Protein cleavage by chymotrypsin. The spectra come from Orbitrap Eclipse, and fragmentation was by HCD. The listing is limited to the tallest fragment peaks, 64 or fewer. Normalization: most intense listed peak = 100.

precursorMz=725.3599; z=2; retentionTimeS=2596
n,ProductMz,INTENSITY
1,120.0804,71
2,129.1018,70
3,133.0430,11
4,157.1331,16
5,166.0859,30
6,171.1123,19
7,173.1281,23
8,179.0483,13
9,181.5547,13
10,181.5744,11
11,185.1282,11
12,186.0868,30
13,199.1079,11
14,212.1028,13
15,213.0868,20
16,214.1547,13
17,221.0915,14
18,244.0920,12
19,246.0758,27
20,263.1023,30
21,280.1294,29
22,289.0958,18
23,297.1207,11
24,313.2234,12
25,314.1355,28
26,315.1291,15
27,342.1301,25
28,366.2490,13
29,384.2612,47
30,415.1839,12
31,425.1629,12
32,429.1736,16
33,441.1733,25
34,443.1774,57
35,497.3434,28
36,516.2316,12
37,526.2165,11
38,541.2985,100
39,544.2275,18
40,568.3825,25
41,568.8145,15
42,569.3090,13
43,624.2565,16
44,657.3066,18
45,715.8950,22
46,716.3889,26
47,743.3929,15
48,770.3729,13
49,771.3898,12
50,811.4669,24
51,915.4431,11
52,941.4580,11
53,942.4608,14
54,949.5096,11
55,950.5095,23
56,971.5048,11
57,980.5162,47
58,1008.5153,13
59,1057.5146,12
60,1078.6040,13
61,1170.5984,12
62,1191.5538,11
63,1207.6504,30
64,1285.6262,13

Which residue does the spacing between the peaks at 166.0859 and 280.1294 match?
gap=114.0435; residue=asparagine (N); residue mass=114.0429

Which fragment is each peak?
| m/z | ion |
|---|---|
| 166.0859 | y(1) +F |
| 280.1294 | y(2) +N |
| 185.1282 | b(2) +LA |
| 313.2234 | b(3) +K |
| 384.2612 | b(4) +A |
| 497.3434 | b(5) +I |
| 568.3825 | b(6) +A |
| 811.4669 | b(8) +NE |
| 971.5048 | b(9) +C(cam) |
| 1170.5984 | b(11) +QA |
| 263.1023 | y(2)-NH3 |
| 366.2490 | b(4)-H2O |
| 157.1331 | a(2) |
| 297.1207 | internal ANE-H2O |
| 315.1291 | internal ANE |
| 120.0804 | Imm-F |
| 133.0430 | Imm-C(cam) |

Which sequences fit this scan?
LAKAIANEC(cam)QANF (prob. 0.99)

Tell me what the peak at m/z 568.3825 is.
Assignment for m/z 568.3825: b(6), i.e. the first 6 residues (LAKAIA), charge 1+.

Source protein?
Transitional endoplasmic reticulum ATPase (VCP, P55072), residues 527 to 539.

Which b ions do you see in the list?
b2, b3, b4, b5, b6, b8, b9 and b11.